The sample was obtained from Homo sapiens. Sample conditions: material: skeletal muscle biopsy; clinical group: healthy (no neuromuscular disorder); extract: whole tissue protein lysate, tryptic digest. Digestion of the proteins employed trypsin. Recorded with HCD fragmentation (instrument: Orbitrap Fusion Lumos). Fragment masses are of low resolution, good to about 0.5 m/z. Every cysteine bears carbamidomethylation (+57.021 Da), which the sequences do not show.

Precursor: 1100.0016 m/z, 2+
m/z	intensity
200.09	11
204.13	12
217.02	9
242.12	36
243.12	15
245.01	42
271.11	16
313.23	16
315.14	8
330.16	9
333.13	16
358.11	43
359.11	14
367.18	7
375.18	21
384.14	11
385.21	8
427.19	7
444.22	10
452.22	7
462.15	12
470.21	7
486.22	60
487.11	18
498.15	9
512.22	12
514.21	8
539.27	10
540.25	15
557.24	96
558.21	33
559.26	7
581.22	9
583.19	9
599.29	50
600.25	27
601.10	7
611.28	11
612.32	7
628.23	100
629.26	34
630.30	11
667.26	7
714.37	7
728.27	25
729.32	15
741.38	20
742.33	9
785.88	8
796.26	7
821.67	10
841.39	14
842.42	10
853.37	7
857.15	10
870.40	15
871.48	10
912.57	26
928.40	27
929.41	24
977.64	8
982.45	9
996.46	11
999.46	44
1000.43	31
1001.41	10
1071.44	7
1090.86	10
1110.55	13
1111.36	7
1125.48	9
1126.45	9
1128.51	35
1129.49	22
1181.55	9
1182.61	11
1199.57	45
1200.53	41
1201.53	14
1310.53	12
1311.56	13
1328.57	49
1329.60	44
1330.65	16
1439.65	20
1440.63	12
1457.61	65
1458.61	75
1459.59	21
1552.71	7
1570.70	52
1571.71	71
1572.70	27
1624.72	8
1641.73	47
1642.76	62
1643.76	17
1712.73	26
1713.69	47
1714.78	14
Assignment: SELQ[Ammonia-loss]TSLEEAEASLEHEEGK
Match confidence: low
Precursor neutral mass: 2197.989 Da
Peak labels:
204.13 → y(2)
217.02 → b(2)
315.14 → y(3)-H2O
330.16 → b(3)
333.13 → y(3)
444.22 → y(4)-H2O
462.15 → y(4)
514.21 → a(5)
581.22 → y(5)-H2O
599.29 → y(5)
611.28 → b(6)-H2O
714.37 → a(7)
728.27 → y(6)
742.33 → b(7)
785.88 → y(14) 2+
841.39 → y(7)
842.42 → y(7) M+1
853.37 → b(8)-H2O
928.40 → y(8)
982.45 → b(9)-H2O or y(9)-NH3
999.46 → y(9)
1071.44 → b(10)
1090.86 → p-H2O 2+
1128.51 → y(10)
1129.49 → y(10) M+1
1181.55 → y(11)-H2O
1199.57 → y(11)
1310.53 → y(12)-H2O
1311.56 → y(12)-NH3
1328.57 → y(12)
1329.60 → y(12) M+1
1439.65 → y(13)-H2O
1457.61 → y(13)
1552.71 → y(14)-H2O
1570.70 → y(14)